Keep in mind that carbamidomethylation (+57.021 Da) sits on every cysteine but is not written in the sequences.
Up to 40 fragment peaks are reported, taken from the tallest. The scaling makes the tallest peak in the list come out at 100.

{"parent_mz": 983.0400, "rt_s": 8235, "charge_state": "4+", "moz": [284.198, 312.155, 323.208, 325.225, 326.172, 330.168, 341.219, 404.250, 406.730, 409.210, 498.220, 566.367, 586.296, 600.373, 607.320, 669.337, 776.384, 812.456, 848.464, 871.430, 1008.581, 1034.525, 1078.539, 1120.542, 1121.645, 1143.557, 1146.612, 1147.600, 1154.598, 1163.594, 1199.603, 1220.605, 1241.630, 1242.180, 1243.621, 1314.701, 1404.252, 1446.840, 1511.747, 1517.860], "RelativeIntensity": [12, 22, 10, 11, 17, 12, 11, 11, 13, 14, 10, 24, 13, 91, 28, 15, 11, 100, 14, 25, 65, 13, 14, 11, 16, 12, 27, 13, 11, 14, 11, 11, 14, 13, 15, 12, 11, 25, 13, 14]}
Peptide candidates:
- ISELDAFLKEPALNEANLSNLKAPLDIPVPDPVKEK at M+1 - 80%
Assignments: b3-H2O 312.155; internal PVK 325.225; internal PLD 326.172; b3 330.168; y3 404.250; y7²⁺ 406.730; internal PVPD 409.210; y5 600.373; b7 776.384; y7 812.456; y9 1008.581; y10 1121.645; b10 1146.612; y23-H2O²⁺ 1242.180; b12 1314.701; b26²⁺ 1404.252; y13 1446.840; y14 1517.860

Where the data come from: The specimen is from Homo sapiens. Sample conditions: material: lymph node metastasis tissue; clinical group: metastatic melanoma; extract: tryptic peptides, SCX fractionated; method: nano-LC C18, Q Exactive top10 DDA; fraction: SCX fraction 500 mM KCl. The digesting enzyme was trypsin. Dissociation method: HCD.